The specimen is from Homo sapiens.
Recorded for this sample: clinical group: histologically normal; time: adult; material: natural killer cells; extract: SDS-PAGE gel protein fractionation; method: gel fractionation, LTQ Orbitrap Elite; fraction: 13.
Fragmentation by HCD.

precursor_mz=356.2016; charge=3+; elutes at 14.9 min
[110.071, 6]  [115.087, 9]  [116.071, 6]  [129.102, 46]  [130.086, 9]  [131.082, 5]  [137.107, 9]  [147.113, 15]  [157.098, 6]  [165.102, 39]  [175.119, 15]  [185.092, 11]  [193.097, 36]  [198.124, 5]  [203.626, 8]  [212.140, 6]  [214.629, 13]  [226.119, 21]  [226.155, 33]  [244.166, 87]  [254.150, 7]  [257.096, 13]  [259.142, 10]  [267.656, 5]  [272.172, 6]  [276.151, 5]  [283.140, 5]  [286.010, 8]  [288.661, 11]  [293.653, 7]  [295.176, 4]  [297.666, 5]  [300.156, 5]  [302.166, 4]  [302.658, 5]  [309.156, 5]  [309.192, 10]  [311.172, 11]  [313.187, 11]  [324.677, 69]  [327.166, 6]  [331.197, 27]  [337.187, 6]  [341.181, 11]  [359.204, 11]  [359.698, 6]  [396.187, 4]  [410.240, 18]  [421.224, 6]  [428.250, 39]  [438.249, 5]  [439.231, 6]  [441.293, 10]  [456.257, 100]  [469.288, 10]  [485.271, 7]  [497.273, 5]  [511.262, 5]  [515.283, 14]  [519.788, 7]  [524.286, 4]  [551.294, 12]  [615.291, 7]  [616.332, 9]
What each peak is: 147.113 -> y1 +K; 244.166 -> y2 +P; 331.197 -> y3 +S; 428.250 -> y4 +P; 214.629 -> y4²⁺; 515.283 -> y5 +S; 616.332 -> y6 +T; 421.224 -> y8²⁺ +PQ; 485.271 -> y9²⁺ +K; 226.155 -> b2 +PK; 129.102 -> y1-H2O; 130.086 -> y1-NH3; 313.187 -> y3-H2O; 157.098 -> y3-H2O²⁺; 410.240 -> y4-H2O; 497.273 -> y5-H2O; 300.156 -> y6-NH3²⁺; 267.656 -> b5-H2O²⁺; 311.172 -> b6-H2O²⁺; 359.698 -> b7-H2O²⁺; 309.156 -> internal PQT-H2O; 327.166 -> internal PQT
Ranking:
#1 PKPQTSPSPK (confidence 99%)
Modified residues: none
Formula: C47H79N13O15
Calculated mass: 1065.5819 Da
Error: +1.0 ppm
Share of listed intensity explained: 41%
Cleavages seen: 8 of 9
Species: Homo sapiens
Measured neutral mass: 1065.583 Da